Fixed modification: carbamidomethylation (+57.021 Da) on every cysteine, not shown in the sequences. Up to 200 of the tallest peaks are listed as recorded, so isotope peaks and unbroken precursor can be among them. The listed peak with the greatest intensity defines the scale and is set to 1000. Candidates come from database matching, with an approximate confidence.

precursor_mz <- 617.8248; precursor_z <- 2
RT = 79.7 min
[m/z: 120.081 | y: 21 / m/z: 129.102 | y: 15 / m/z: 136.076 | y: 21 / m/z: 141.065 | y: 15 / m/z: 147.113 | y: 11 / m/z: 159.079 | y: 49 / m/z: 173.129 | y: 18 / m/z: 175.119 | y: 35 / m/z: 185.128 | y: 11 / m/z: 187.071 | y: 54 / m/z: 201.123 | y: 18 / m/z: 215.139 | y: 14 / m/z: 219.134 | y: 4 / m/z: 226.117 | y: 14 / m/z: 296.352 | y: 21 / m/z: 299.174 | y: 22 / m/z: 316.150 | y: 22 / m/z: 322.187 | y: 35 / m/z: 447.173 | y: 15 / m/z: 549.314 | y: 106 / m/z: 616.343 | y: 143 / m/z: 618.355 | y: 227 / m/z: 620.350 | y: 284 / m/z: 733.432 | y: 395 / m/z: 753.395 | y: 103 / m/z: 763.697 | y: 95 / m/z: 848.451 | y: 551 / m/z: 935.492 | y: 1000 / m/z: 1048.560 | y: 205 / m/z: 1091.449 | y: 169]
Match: GELSDLANIFR
Probability: 99%
Chemical formula: C54H87N15O18 | Calculated mass: 1233.6354 Da | Error: -0.2 ppm | Protein: ACT domain-containing protein (CHLRE_01g055453v5, A0A2K3E8D8) | Residues: 417-427 | Neutral mass: 1233.635 Da | Order taken from the database: G1-E2, N8-I9
Identified fragments:
  935.492 y8
  848.451 y7
  733.432 y6
  620.350 y5
  1048.560 y9
  549.314 y4
  187.071 b2
  159.079 a2
  322.187 y2
  175.119 y1
  316.150 internal LSD
  120.081 imm F
  201.123 internal LS
  173.129 internal LS-CO
  185.128 internal LA

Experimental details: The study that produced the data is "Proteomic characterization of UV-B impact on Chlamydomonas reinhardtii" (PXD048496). Organism(s): Chlamydomonas reinhardtii. Sample details: material: cells, membrane-enriched pellet; treatment: control (UV-B blocked); time: 16 h; medium: High Salt Medium. Cleaved with trypsin. Measured on Q Exactive HF.